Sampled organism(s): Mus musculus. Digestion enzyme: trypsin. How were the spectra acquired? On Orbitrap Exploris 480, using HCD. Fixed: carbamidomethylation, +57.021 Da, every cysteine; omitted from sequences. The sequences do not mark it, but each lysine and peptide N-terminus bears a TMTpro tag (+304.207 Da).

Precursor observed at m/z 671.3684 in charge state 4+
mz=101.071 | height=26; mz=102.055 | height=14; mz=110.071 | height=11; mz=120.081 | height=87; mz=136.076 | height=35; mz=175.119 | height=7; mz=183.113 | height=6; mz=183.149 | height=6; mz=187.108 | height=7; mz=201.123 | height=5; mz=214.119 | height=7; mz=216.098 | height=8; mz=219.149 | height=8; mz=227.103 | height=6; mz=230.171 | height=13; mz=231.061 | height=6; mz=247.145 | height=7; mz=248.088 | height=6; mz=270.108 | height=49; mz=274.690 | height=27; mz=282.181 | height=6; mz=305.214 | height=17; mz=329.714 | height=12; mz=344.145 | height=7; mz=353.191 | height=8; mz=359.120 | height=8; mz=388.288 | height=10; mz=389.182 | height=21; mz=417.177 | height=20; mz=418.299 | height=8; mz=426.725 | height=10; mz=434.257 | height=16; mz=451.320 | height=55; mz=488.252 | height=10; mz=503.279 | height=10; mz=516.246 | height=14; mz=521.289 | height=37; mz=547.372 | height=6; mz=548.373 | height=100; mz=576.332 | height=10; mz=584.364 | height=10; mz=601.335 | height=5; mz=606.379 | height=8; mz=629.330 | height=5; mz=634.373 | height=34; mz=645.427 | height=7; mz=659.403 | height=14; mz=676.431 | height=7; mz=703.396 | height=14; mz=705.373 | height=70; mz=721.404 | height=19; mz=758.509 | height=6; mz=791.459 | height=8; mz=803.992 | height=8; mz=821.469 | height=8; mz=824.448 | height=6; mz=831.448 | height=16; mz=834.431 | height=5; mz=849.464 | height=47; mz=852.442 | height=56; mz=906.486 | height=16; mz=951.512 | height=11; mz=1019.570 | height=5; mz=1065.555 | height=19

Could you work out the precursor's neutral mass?
With 1.00728 as the proton mass, (m/z − 1.00728) × 4 = 2681.444 Da.

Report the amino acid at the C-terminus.
Lysine (K)

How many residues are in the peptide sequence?
The peptide is 19 residues long.

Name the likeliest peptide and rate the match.
ESLSQPGDFVLSVLN(deam)DQPK
Match confidence: near certain
Close rivals: -

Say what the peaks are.
y1 +K at 451.320; y2 +P at 548.373; y2++ at 274.690; y3 +Q at 676.431; y4 +D at 791.459; y5 +N(deam) at 906.486; y6 +L at 1019.570; b1 +E at 434.257; b2 +S at 521.289; b3 +L at 634.373; b4 +S at 721.404; b5 +Q at 849.464; y3-NH3 at 659.403; b2-H2O at 503.279; b4-H2O at 703.396; b5-H2O at 831.448; a3 at 606.379; a5 at 821.469; int SL-H2O at 183.113; int SV at 187.108; int SL at 201.123; int SQ at 216.098; int FV-CO at 219.149; int N(deam)D at 231.061; int FV at 247.145; int PGD at 270.108; int LN(deam)D at 344.145; int N(deam)DQ at 359.120; int PGDF at 417.177; int PGDFV at 516.246; int PGDFVL at 629.330; immonium Q at 101.071; immonium E at 102.055; immonium F at 120.081; whole tag at 305.214

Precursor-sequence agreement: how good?
Referenced to the computed m/z of 671.3675, the error is +1.3 ppm.